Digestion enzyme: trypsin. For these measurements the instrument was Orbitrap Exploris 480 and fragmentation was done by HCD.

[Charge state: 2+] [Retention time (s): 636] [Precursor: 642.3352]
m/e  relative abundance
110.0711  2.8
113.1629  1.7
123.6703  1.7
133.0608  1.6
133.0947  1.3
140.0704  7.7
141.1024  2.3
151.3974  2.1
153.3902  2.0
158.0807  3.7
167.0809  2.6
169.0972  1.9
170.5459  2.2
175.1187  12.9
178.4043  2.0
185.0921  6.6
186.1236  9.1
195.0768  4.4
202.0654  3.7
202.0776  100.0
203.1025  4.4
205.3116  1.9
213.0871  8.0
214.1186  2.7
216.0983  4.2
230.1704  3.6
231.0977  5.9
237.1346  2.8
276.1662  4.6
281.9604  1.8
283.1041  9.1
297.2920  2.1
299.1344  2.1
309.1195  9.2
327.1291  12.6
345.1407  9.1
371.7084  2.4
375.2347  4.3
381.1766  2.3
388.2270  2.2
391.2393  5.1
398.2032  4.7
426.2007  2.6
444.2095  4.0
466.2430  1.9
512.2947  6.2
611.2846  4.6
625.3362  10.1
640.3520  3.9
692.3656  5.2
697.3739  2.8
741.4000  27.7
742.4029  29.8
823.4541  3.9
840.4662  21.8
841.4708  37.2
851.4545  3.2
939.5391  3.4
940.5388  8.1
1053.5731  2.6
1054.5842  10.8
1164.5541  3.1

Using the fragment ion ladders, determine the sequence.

For the precursor at m/z 642.3352 in charge state 2+, the neutral mass is 1282.656 Da.

We read the y series from the C-terminus, starting from water plus a proton (19.018):
y1 175.1187: +156.1009 = R
y2 276.1662: +101.0475 = T
y3 375.2347: +99.0685 = V
y4 512.2947: +137.0600 = H
y5 640.3520: +128.0573 = Q
y6 741.4000: +101.0480 = T
y7 840.4662: +99.0662 = V
y8 939.5391: +99.0729 = V
y9 1053.5731: +114.0340 = N
What remains between the final y ion and the whole peptide (MH+)? 230.09 = maybe E + T, or M + V; order not shown

b ions: N-terminus first, starting mass one proton (1.007):
b2 231.0977: +230.0904 = maybe E + T, or M + V; order not shown
b3 345.1407: +114.0430 = N
b4 444.2095: +99.0688 = V

Reading, N- to C-terminus: (230.0904 Da)NVVTQHVTR (unresolved stretches are given as masses).

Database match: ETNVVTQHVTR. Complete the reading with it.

Gap 230.0904 -> ET (230.090)
Whole peptide: calculated 1282.663 Da, measured 1282.656.

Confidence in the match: 90%
Interpreted peaks:
110.0711  immonium H
175.1187  y_1
203.1025  a_2
213.0871  b_2-H2O
231.0977  b_2
276.1662  y_2
327.1291  b_3-H2O
345.1407  b_3
375.2347  y_3
426.2007  b_4-H2O
444.2095  b_4
466.2430  internal VTQH
512.2947  y_4
640.3520  y_5
741.4000  y_6
840.4662  y_7
939.5391  y_8
1053.5731  y_9